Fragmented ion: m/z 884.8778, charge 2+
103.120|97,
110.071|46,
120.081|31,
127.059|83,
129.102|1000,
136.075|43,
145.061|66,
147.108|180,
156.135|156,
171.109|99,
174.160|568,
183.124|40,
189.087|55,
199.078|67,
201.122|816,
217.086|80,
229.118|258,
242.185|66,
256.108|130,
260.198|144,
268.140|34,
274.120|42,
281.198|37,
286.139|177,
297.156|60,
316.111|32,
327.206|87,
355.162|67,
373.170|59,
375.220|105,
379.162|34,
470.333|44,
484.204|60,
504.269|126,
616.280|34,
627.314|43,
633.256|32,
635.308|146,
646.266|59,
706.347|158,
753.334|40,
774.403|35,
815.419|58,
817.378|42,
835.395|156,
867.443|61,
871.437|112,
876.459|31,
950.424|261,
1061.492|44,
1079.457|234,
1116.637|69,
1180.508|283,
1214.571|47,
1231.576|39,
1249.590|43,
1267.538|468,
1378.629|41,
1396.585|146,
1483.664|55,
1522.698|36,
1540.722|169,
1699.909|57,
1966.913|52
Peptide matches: {"DIGSESTEDQ[Deamidated]AMEDIK": "near certain, 99%"}
Modified residues: deamidation on Q10
Chemical formula: C70H113N17O34S
Theoretical neutral mass: 1767.7357 Da
Matched intensity: 61%
Cleavages seen: 13 of 15
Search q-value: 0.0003
Observed mass: 1767.741 Da
Order taken from the database: D1-I2, I15-K16
Peak assignments: 129.102 (y1-H2O+), 145.061 (internal GS), 189.087 (internal ST), 201.122 (a2+), 229.118 (b2+), 242.185 (y2-H2O+), 260.198 (y2+), 286.139 (b3+), 355.162 (b4-H2O+), 373.170 (b4+), 375.220 (y3+), 484.204 (b5-H2O+), 504.269 (y4+), 635.308 (y5+), 706.347 (y6+), 817.378 (y7-H2O+), 835.395 (y7+), 950.424 (y8+), 1079.457 (y9+), 1180.508 (y10+), 1267.538 (y11+), 1396.585 (y12+)

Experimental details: The protein sample was treated with trypsin for digestion.